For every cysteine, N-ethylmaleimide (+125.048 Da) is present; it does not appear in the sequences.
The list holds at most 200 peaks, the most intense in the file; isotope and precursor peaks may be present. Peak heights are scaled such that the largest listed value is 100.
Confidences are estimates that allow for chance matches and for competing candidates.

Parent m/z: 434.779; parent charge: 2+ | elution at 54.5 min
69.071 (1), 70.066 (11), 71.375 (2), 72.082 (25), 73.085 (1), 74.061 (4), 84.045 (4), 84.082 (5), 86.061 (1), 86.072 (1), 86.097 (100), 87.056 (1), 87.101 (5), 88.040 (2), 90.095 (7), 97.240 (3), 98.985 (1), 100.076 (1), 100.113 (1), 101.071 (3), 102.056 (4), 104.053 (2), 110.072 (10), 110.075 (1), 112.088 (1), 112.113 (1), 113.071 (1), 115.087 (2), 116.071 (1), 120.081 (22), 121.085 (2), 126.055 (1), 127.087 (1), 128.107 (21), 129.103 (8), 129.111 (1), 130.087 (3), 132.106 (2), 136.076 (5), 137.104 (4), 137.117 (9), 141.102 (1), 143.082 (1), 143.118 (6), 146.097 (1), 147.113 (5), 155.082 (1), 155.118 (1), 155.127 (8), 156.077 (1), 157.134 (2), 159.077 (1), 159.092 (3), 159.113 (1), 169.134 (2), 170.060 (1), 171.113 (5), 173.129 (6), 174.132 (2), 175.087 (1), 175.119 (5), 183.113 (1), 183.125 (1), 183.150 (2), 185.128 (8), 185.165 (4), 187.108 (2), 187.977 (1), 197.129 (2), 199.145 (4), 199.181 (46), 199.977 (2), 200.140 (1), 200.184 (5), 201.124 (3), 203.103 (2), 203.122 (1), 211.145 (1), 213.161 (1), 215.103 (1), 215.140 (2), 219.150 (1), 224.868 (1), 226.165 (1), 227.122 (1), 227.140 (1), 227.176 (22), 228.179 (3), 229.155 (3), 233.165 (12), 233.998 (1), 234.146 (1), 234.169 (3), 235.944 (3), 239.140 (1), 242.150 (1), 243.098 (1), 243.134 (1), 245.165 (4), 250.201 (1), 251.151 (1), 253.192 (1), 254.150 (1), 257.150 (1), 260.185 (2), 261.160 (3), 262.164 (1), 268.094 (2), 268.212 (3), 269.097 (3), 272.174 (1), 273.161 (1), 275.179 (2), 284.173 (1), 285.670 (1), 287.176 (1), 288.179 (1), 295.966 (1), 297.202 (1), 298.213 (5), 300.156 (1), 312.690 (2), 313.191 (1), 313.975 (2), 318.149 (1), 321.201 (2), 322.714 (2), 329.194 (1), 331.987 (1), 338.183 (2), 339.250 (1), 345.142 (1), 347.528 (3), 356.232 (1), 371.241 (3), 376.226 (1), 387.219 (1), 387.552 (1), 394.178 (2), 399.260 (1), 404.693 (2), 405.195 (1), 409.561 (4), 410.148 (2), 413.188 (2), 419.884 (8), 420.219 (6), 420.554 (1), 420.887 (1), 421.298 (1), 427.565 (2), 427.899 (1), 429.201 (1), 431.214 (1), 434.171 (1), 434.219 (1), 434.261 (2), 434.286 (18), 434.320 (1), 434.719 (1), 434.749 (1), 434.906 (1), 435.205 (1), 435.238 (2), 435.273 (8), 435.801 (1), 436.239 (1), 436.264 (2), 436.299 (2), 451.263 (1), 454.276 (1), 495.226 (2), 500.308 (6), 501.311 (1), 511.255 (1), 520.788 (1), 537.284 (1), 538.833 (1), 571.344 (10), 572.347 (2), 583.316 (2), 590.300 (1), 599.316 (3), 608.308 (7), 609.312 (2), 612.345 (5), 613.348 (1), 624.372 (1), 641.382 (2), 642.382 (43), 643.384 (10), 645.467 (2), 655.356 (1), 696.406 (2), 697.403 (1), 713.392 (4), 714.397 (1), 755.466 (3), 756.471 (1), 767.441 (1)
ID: LLAATTLR(+10.01) (confident, 99%)
Modified residues: a heavy SILAC label on R8; Elemental formula: C32[13C]6H71N7[15N]4O11; Matched intensity: 38%; Neutral mass: 867.543 Da
Peak labels:
86.097 → immonium L/I
199.181 → a2
642.382 → y6
227.176 → b2
643.384 → y6 13C
571.344 → b6
185.128 → y1
500.308 → y4
200.184 → a2 13C
87.101 → immonium L/I 13C
298.213 → b3
74.061 → immonium T
755.466 → y7
228.179 → b2 13C
572.347 → b6 13C
203.103 → int. TT
197.129 → int. TL-18
215.140 → int. TL
312.690 → y6-18^2+
115.087 → int. AA-28
399.260 → y3
624.372 → y6-18
756.471 → y7 13C
501.311 → y4 13C
143.082 → int. AA
313.191 → y6-18^2+ 13C

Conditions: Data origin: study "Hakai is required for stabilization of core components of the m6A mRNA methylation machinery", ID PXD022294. The sample material stems from Drosophila melanogaster. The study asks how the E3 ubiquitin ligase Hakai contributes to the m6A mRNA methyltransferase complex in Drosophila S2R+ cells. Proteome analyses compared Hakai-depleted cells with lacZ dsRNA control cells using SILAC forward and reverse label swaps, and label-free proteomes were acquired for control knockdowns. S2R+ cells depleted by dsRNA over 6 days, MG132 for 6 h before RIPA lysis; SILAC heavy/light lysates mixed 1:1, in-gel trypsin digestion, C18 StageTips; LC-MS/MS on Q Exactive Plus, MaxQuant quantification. Experimental condition: strain: S2R+; material: cells; silac mix: Hakai knockdown (heavy) vs lacZ control knockdown (light), forward. Proteolysis: trypsin. MS/MS on Q Exactive Plus, fragmentation by HCD.